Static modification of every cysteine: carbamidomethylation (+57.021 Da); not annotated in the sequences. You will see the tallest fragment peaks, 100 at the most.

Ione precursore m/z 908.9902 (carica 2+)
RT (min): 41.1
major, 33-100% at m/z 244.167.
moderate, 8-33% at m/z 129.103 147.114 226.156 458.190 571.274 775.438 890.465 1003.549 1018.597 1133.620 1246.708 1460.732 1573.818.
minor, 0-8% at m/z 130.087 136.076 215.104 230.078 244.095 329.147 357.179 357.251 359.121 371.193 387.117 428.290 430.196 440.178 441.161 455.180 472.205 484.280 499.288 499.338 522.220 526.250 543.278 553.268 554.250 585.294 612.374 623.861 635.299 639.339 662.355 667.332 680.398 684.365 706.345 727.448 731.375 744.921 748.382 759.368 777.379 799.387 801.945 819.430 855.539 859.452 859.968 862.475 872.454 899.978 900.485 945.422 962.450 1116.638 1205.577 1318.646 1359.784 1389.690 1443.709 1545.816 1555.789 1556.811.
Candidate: no peptide assigned

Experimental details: Sample species: Homo sapiens. Protein cleavage by trypsin. How were the ions fragmented? By HCD.